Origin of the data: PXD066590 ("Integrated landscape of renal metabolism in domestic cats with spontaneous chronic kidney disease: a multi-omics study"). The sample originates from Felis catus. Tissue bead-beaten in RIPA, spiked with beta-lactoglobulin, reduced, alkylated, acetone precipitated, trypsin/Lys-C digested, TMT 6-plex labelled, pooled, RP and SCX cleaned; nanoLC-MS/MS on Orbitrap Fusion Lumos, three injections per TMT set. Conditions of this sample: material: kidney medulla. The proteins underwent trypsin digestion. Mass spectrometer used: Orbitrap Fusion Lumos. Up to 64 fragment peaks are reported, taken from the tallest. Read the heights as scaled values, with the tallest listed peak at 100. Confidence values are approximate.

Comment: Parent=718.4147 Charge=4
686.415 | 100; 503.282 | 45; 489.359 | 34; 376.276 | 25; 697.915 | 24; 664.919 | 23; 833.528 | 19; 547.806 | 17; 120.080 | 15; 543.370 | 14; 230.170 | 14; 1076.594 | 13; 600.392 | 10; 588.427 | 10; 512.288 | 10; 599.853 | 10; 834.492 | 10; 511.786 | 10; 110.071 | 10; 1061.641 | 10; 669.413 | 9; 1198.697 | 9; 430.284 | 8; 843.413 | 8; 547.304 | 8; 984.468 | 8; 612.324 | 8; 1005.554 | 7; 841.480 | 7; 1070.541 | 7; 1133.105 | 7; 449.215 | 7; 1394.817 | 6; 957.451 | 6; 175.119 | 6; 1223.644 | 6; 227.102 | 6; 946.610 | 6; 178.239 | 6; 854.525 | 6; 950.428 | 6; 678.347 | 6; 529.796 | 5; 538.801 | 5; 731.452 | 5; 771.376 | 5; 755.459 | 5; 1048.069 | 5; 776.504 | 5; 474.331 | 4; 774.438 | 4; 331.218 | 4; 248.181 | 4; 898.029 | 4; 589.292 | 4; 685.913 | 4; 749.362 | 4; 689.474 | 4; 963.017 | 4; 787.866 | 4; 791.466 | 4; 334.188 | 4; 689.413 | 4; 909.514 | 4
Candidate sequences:
* (+229.16)-TVIGSFNGALSTVPVHDLGSTVIK(+229.16) (prob. 99%)
Calculated mass: 2869.6319 Da; Matched intensity: 47%; Cleavages seen: 18 of 23; Protein match: Acetyl-CoA acetyltransferase 2 (HMGCLL1, A0ABI7Z4M2)
Peaks accounted for:
imm. H: 110.07
imm. F: 120.08
tag ion: 230.17
b1: 331.22
int(PVH): 334.19
y1: 376.28
b2: 430.28
int(PVHD): 449.22
y2: 489.36
b3: 543.37
y3: 588.43
y9++: 599.85
b4: 600.39
b5-H2O: 669.41
y4: 689.47
y11++: 697.92
y5: 776.50
y6: 833.53
b6: 834.49
y14++: 841.48
y15++: 898.03
y7: 946.61
b17++: 963.02
b8: 1005.55
b19++: 1048.07
y8: 1061.64
b9: 1076.59
b21-H2O++: 1133.11
y9: 1198.70
y11: 1394.82